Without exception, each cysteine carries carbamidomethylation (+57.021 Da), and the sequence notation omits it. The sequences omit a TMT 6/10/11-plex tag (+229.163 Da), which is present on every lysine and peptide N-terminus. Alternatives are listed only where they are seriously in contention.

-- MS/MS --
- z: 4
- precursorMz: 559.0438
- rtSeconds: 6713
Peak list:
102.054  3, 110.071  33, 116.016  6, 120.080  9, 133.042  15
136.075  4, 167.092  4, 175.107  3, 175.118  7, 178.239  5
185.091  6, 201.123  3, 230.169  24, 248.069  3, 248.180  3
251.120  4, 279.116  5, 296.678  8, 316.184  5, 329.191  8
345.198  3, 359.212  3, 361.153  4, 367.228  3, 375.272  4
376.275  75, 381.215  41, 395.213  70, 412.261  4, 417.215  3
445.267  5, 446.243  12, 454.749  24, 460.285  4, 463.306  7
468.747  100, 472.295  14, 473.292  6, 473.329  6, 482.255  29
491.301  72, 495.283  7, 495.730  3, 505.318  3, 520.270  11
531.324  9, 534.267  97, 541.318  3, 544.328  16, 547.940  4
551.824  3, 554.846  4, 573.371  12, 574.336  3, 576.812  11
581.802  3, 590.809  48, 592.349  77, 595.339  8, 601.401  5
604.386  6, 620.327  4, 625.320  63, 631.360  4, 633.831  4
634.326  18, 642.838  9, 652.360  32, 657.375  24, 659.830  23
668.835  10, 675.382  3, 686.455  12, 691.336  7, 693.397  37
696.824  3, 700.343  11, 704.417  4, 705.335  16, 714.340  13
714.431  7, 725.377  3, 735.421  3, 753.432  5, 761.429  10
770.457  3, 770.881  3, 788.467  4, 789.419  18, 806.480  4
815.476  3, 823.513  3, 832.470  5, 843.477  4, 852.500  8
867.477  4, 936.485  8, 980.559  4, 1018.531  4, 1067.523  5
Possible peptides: {"HDLGHFMLSCLTTDK": "99%"}
Modified residues: only the fixed ones; Calculated monoisotopic mass: 2232.1437 Da; Precursor mass error: +1.1 ppm; Intensity explained: 67%; Bond coverage: 14 of 14; Protein: NAD(P)-binding domain-containing protein (BLVRB, A0ABI8AMX9); Protein positions: 201-215; Order not fixed by the main ion series: none
Fragment ions:
468.747  b(6)^2
534.267  b(7)^2
592.349  y(3)
376.275  y(1)
491.301  y(2)
395.213  b(5)^2
625.320  b(9)-18^2
590.809  b(8)^2
693.397  y(4)
110.071  immonium H
652.360  b(4)
482.255  b(2)
230.169  intact tag
634.326  b(9)^2
789.419  b(5)
705.335  b(10)-18^2
133.042  immonium C(cam)
714.340  b(10)^2
120.080  immonium F
936.485  b(6)
595.339  b(3)
296.678  y(3)^2
473.292  y(2)-18
1067.523  b(7)
279.116  int. FM
316.184  int. LTT
806.480  y(5)
251.120  int. FM-28
361.153  int. LSC
788.467  y(5)-18
547.940  b(12)^3
675.382  y(4)-18
770.881  b(11)^2
574.336  y(3)-18
248.069  int. SC
201.123  int. LS
367.228  b(1)
581.802  b(8)-18^2

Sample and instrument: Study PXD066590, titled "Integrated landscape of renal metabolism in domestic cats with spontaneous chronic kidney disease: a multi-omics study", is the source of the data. The sample was sourced from Felis catus. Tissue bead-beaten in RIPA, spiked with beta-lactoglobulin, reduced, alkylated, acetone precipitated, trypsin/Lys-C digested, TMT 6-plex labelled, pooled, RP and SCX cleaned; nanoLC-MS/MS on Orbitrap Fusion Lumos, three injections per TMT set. Sample conditions: material: kidney cortex. Cleaved with trypsin. MS/MS acquired on Orbitrap Fusion Lumos.